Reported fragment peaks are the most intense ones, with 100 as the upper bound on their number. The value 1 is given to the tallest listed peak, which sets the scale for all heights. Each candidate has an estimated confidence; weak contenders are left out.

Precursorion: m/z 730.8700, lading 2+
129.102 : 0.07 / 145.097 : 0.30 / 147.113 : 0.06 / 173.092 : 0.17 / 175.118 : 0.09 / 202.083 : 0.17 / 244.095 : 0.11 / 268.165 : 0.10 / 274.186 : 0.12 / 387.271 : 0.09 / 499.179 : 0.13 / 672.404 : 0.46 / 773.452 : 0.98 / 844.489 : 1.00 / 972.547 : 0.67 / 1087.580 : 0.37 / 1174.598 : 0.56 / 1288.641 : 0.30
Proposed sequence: TANSDQATGVEIVR (confidence 99%)
Mass error: -0.8 ppm
Order taken from the database: T1-A2, G9-E11
Peaks accounted for:
* 844.489 = y8
* 773.452 = y7
* 972.547 = y9
* 1174.598 = y11
* 672.404 = y6
* 1087.580 = y10
* 145.097 = a2
* 1288.641 = y12
* 202.083 = internal NS
* 173.092 = b2
* 274.186 = y2
* 244.095 = internal DQ
* 387.271 = y3
* 175.118 = y1

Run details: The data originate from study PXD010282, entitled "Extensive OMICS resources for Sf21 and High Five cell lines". The study's record names Spodoptera frugiperda and Trichoplusia ni. Conditions of this sample: strain: High Five; material: cells; extract: tryptic peptides, high pH reversed-phase prefractionated; method: MaxQuant Andromeda peak list, HCD FTMS. Protein digestion was performed with trypsin. Fragment m/z values are singly charged equivalents where a charge could be assigned, and as recorded otherwise.